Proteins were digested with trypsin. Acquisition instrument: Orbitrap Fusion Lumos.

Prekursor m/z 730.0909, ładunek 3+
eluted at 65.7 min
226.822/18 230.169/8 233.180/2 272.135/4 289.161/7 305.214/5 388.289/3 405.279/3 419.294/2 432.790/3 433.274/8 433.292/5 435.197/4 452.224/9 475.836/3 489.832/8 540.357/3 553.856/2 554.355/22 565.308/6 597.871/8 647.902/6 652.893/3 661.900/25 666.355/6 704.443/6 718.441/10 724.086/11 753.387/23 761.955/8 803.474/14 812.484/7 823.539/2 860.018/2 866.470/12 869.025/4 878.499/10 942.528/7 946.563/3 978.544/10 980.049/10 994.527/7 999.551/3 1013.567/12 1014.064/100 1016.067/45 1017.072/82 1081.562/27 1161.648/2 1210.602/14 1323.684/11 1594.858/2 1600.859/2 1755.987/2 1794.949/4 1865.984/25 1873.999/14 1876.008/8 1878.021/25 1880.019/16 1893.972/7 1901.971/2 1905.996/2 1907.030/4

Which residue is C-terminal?
Arginine, i.e. R.

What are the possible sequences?
[TMTpro]-QK[TMTpro]LESQISTLYGGR (almost certain)

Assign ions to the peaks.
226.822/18[?] 230.169/8[?] 233.180/2[?] 272.135/4[y3-NH3+] 289.161/7[y3+] 305.214/5[tag ion] 388.289/3[?] 405.279/3[a1+] 419.294/2[?] 432.790/3[?] 433.274/8[b1+] 433.292/5[b2++] 435.197/4[y4-NH3+] 452.224/9[y4+] 475.836/3[?] 489.832/8[b3++] 540.357/3[?] 553.856/2[?] 554.355/22[b4++] 565.308/6[y5+] 597.871/8[b5++] 647.902/6[?] 652.893/3[b6-H2O++] 661.900/25[b6++] 666.355/6[y6+] 704.443/6[?] 718.441/10[b7++] 724.086/11[parent-H2O+++] 753.387/23[y7+] 761.955/8[b8++] 803.474/14[b9-H2O++] 812.484/7[b9++] 823.539/2[?] 860.018/2[b10-H2O++] 866.470/12[y8+] 869.025/4[b10++] 878.499/10[y13++] 942.528/7[?] 946.563/3[?] 978.544/10[?] 980.049/10[?] 994.527/7[y9+] 999.551/3[?] 1013.567/12[?] 1014.064/100[?] 1016.067/45[?] 1017.072/82[?] 1081.562/27[y10+] 1161.648/2[?] 1210.602/14[y11+] 1323.684/11[y12+] 1594.858/2[?] 1600.859/2[?] 1755.987/2[y13+] 1794.949/4[?] 1865.984/25[?] 1873.999/14[?] 1876.008/8[?] 1878.021/25[?] 1880.019/16[?] 1893.972/7[?] 1901.971/2[?] 1905.996/2[?] 1907.030/4[?]

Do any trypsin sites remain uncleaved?
Yes: after K2 (1 in all).

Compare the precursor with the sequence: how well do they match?
The calculated m/z equals 730.0909; accordingly, the error equals 0.0 ppm.